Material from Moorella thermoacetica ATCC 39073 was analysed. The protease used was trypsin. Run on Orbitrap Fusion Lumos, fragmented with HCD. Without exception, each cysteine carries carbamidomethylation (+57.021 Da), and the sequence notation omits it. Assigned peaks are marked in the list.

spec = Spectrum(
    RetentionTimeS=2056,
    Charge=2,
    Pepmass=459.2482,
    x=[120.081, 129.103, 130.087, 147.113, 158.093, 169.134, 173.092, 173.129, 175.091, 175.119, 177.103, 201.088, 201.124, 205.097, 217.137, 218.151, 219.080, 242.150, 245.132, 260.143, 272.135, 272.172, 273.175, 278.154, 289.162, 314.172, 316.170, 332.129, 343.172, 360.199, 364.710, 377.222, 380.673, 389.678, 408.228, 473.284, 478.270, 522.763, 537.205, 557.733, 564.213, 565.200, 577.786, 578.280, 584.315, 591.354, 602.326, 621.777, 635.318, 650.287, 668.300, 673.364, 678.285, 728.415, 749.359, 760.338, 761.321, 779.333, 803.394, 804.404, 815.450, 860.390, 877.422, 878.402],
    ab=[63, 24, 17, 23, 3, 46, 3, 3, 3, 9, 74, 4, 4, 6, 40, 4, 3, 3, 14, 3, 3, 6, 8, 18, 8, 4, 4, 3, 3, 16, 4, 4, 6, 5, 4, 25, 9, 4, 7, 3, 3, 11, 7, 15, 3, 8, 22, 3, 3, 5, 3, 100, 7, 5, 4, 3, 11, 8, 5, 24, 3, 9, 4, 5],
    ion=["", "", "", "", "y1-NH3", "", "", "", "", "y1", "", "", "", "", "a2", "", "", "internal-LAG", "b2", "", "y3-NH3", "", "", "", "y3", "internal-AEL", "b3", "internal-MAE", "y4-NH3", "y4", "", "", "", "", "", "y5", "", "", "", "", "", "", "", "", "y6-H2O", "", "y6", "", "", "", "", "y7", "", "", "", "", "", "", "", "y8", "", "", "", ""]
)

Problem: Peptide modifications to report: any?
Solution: No, there is none to report.

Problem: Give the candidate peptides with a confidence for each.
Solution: LMAELAGGR
Estimated confidence: 99%
Alternative assignments: none in contention
Probably mixed in: GFQDNSHLTVMK/3 at m/z 459.56, with 147.113 -> y1, 205.097 -> b2, 278.154 -> y2, 377.222 -> y3, 478.270 -> y4, 591.354 -> y5, 728.415 -> y6, 815.450 -> y7